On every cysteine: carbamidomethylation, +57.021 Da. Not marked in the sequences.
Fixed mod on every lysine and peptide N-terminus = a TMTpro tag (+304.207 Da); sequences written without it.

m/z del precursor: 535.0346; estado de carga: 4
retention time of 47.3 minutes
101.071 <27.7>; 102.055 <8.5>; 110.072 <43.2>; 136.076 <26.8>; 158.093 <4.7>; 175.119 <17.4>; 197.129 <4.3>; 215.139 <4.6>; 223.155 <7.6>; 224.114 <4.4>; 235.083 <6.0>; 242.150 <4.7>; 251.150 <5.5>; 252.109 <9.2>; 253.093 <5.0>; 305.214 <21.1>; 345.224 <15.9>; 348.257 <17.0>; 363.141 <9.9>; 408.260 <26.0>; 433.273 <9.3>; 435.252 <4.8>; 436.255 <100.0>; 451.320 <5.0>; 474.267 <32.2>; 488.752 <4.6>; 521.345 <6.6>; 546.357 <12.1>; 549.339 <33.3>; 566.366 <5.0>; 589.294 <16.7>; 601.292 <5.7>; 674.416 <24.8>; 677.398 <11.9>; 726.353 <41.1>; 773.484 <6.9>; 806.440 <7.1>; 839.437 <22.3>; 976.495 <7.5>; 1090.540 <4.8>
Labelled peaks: 175.119 y1, 345.224 y3, 474.267 y4, 589.294 y5, 726.353 y6, 839.437 y7, 976.495 y8, 488.752 y8^2, 1090.540 y9, 436.255 b1, 549.339 b2, 677.398 b3, 806.440 b4, 158.093 y1-NH3, 601.292 y10-NH3^2, 408.260 a1, 521.345 a2, 223.155 int. HI-CO, 224.114 int. NH-CO, 242.150 int. IQ, 251.150 int. HI, 252.109 int. NH, 253.093 int. HD, 101.071 imm. Q, 102.055 imm. E, 110.072 imm. H, 305.214 whole tag
Call: MIQELQNHIHDEGLR
Est. probability: 0.99
Mods: only the fixed ones | Calculated monoisotopic mass: 2136.1071 Da | Mass error: +1.0 ppm | Backbone bonds with an ion: 12 of 14 | Neutral mass: 2136.109 Da | Termini: one end was not made by the enzyme | Order taken from the database: L5-Q6, G13-L14

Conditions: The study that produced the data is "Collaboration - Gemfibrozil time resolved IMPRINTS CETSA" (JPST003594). The sample was prepared from Homo sapiens. The sample: strain: PC3; fraction: 8. Digestion was done with trypsin. Fragment spectra were generated by HCD and measured on Q Exactive.